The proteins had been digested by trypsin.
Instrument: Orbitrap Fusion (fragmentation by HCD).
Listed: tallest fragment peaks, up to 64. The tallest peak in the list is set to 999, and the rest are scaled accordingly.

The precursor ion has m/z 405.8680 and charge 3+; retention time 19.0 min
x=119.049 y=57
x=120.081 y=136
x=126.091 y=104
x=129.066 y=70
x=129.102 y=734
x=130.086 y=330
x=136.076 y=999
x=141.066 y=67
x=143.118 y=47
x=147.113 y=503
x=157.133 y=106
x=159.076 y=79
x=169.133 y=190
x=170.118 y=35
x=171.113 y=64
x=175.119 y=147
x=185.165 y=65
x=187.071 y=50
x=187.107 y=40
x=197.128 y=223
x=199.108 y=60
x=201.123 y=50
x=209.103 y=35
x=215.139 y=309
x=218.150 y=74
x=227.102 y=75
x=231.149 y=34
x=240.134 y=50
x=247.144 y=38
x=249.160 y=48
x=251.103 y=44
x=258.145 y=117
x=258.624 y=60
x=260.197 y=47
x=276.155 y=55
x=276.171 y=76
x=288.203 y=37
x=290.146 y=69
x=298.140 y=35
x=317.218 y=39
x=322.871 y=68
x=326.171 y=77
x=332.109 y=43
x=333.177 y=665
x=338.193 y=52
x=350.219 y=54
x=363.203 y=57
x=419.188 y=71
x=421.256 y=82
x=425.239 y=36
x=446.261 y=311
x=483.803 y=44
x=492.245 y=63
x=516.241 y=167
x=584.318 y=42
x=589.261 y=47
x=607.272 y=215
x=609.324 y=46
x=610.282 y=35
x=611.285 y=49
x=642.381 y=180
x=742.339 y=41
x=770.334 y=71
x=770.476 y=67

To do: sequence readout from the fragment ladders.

For precursor m/z 405.8680 and charge 3+: neutral mass 1214.582 Da.

y series from the C-terminal end, starting value H2O + H+ (19.018):
y1 147.113: +128.095 = K
y2 276.155: +129.042 = E
y3 333.177: +57.022 = G
y4 446.261: +113.084 = L/I
y5 609.324: +163.063 = Y
Taking the last y ion from MH+ leaves 606.27 = a gap, left open

The b ions, taken from the N-terminus, build up from a proton (1.007):
b2 276.171: +275.164 = a gap that could be F + K
b3 363.203: +87.032 = S
b4 492.245: +129.042 = E
b5 607.272: +115.027 = D
b6 770.334: +163.062 = Y

Combined: <gap 275.164>SEDYLGEK. These steps give only the mass of each gap. L is written for L/I.

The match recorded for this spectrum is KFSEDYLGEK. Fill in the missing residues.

KF weighs 275.163, for the gap of 275.164.
Calculated mass 1214.582 Da; observed 1214.582 Da.

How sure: 0.99
Fragment assignments: 136.076 [imm Y], 129.102 [y1-H2O], 333.177 [y3], 147.113 [y1], 130.086 [y1-NH3], 446.261 [y4], 607.272 [b5], 120.081 [imm F], 258.145 [y2-H2O], 159.076 [internal-GE-CO], 276.171 [b2], 770.334 [b6], 171.113 [internal-LG], 492.245 [b4], 363.203 [b3], 276.155 [y2], 187.071 [internal-GE], 589.261 [b5-H2O], 143.118 [internal-LG-CO], 609.324 [y5], 332.109 [internal-SED], 742.339 [a6]